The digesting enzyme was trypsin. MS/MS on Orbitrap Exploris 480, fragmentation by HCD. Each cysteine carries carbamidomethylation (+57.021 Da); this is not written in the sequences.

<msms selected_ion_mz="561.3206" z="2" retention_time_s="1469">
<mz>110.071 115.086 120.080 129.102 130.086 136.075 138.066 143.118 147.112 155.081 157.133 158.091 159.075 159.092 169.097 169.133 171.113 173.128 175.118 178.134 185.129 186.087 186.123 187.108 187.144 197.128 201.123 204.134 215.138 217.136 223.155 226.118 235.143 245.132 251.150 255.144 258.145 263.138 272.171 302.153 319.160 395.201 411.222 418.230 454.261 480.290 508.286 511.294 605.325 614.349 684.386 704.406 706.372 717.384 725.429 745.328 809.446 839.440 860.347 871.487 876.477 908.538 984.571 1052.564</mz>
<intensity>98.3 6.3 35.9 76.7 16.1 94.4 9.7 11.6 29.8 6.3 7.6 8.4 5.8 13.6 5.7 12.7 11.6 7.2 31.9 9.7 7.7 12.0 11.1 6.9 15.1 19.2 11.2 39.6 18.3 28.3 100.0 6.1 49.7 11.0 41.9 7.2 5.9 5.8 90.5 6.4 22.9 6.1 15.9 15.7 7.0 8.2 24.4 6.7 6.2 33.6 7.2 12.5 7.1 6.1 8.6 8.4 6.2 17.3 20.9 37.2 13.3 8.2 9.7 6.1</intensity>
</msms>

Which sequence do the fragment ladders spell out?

Precursor (2+) at m/z 561.3206: neutral mass 1120.627 Da.

The y series is read from the C-terminus and starts from water plus a proton (19.018):
y1 147.112: +128.094 = K
y2 204.134: +57.022 = G
y3 319.160: +115.026 = D
y4 418.230: +99.070 = V
y6 614.349: +196.119 = perhaps P + V (order unknown)
y 871.487: +257.138 = perhaps E + K, or R + T (order unknown)
y 984.571: +113.084 = L/I
Gap from the last y ion to MH+: 137.06 = H

b ions in order from the N-terminus, measured from a proton (1.007):
b2 251.150: +250.143 = perhaps H + L/I (order unknown)
b4 395.201: +144.051 = perhaps G + S (order unknown)
b5 508.286: +113.085 = L/I
b7 704.406: +196.120 = perhaps P + V (order unknown)

What the steps support is HL[144.051 Da]L[196.120 Da]VDGK; they leave the rest open. L is written for L/I.

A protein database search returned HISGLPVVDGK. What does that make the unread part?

SG weighs 144.053, for the gap of 144.051.
PV weighs 196.121, for the gap of 196.120.
Its calculated mass is 1120.624 Da, and the precursor gives 1120.627.

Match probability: 99%
Labelled peaks: 110.071 H immonium, 129.102 y1-H2O, 130.086 y1-NH3, 147.112 y1, 186.123 y2-H2O, 187.108 y2-NH3, 204.134 y2, 223.155 a2, 251.150 b2, 258.145 int. ISG, 319.160 y3, 395.201 b4, 411.222 int. PVVD, 418.230 y4, 480.290 a5, 508.286 b5, 614.349 y6, 704.406 b7, 871.487 y9, 984.571 y10